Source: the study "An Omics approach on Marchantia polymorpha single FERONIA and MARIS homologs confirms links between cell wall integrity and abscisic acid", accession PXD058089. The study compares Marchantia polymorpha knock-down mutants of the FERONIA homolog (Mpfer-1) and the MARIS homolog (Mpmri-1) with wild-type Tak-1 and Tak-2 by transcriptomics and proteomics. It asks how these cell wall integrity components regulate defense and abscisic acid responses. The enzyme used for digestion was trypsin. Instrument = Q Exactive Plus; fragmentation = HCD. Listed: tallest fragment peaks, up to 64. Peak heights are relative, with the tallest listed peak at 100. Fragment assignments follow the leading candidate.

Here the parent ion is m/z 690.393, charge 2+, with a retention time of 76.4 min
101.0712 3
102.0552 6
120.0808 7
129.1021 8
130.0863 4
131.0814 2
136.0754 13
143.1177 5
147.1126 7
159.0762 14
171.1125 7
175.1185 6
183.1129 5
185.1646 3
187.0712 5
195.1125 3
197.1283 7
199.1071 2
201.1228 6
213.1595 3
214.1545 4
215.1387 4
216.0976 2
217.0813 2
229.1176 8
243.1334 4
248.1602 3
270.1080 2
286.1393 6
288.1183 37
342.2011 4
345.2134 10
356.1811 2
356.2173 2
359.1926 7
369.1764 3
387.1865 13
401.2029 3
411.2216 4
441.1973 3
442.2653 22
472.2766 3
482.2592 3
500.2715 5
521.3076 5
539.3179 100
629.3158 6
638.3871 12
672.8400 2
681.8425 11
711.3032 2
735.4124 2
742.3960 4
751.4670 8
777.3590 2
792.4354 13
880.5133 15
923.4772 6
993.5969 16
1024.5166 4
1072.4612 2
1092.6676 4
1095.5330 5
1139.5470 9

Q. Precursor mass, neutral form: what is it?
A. The calculation (m/z − 1.00728) × 2 returns 1378.771 Da.

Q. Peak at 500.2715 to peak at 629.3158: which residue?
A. The difference is 129.0443, which corresponds to glutamate (E), residue mass 129.0426.

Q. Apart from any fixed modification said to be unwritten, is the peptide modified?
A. None to report.

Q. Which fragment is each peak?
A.
- E immonium, 102.0552
- y1-H2O, 129.1021
- y1-NH3, 130.0863
- a2, 131.0814
- y1, 147.1126
- b2, 159.0762
- internal PT-CO, 171.1125
- internal VL-CO, 185.1646
- internal GE, 187.0712
- internal PP, 195.1125
- internal VP, 197.1283
- internal PT, 199.1071
- internal EV-CO, 201.1228
- internal VL, 213.1595
- internal LE-CO, 215.1387
- internal EV, 229.1176
- internal LE, 243.1334
- y2, 248.1602
- b3-H2O, 270.1080
- internal GEV, 286.1393
- b3, 288.1183
- internal EVL, 342.2011
- y3, 345.2134
- internal LEL, 356.2173
- a4, 359.1926
- b4-H2O, 369.1764
- b4, 387.1865
- y4, 442.2653
- a5, 472.2766
- b5-H2O, 482.2592
- b5, 500.2715
- y5-H2O, 521.3076
- y5, 539.3179
- b6, 629.3158
- y6, 638.3871
- b7, 742.3960
- y7, 751.4670
- y8, 880.5133
- y9, 993.5969
- y10, 1092.6676

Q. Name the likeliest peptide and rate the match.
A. TGEVLELVPPPTK, probability 0.99

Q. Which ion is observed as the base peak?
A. For m/z 539.3179, the assignment is y5: the last 5 residues (PPPTK), charge 1+.

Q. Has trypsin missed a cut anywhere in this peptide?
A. No site was missed.

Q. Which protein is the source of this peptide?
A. Oxysterol-binding protein (AXG93_2278s1210, A0A176WI65), residues 308 to 320 (shared; other genes: 1).